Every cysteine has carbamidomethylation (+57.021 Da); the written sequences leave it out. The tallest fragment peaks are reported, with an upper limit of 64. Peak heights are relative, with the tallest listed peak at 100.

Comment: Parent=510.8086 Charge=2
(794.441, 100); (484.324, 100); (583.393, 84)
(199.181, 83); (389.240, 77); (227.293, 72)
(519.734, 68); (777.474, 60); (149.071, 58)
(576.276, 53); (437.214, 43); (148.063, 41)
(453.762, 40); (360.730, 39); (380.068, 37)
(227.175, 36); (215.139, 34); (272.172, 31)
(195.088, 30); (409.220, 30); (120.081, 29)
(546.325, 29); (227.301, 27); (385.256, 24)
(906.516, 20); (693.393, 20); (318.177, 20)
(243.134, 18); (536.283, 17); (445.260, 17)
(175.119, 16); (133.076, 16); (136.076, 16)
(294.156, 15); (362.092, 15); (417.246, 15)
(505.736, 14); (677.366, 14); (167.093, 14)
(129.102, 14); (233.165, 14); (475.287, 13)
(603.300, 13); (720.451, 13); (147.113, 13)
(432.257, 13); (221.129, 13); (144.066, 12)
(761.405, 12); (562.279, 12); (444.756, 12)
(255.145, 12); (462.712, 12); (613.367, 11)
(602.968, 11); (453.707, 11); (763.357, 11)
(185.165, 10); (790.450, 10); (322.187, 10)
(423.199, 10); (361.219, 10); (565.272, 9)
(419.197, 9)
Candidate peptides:
1. LLTFASQLK - 99%
Modified residues: none | Elemental formula: C48H81N11O13 | Monoisotopic mass: 1019.6015 Da | Precursor error: +1.1 ppm | Bond coverage: 5 of 8 | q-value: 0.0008 | Order not shown by the fragments: S6-L8
Matched peaks: 147.113 y1; 693.393 y6; 794.441 y7; 227.175 b2; 475.287 b4; 546.325 b5; 129.102 y1-H2O; 445.260 y8-H2O++; 199.181 a2; 120.081 immonium F
Probable co-eluting peptide: ELRDHADSNIVIM(+15.99)LVGNK (4+, m/z 510.77): 243.134 b2; 318.177 y3; 417.246 y4; 677.366 y6; 790.450 y7

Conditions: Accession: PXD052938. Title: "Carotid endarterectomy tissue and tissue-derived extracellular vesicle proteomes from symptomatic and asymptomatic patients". Derived from Homo sapiens. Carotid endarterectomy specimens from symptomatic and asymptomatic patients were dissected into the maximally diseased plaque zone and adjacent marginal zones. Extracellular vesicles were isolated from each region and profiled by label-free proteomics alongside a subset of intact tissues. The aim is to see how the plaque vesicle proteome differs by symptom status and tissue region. The peptides result from digestion with trypsin. Spectra from Orbitrap Exploris 480, fragmentation method HCD.